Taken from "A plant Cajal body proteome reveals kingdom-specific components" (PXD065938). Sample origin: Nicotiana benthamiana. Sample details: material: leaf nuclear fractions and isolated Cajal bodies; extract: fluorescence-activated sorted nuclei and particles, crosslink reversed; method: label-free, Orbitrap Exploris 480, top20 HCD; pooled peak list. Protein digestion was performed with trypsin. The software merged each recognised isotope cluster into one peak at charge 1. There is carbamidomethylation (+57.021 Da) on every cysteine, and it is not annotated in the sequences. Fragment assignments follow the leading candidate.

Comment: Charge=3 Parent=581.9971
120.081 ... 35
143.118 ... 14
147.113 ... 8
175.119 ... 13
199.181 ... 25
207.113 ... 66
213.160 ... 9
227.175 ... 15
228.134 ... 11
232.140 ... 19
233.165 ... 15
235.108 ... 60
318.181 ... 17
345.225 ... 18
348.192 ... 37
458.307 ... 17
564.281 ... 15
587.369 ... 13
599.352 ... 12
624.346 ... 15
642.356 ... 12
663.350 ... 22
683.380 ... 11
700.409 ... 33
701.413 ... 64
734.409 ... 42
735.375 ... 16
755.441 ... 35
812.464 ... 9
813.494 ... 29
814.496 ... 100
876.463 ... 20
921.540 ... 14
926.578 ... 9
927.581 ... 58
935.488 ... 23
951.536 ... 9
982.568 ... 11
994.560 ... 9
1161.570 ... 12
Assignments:
175.119  y1+
564.281  y4+
599.352  y5-CH4SO+
624.346  b7-H2O+
642.356  b7+
663.350  y5+
755.441  b8+
812.464  y7-CH4SO+
876.463  y7+
982.568  b10+
Best match: KGGAQISLINVVM[Oxidation]ELR - 90%
Matched intensity: 17%
Backbone bonds with an ion: 7 of 15
Order not shown by the fragments: K1-S7, M13-L15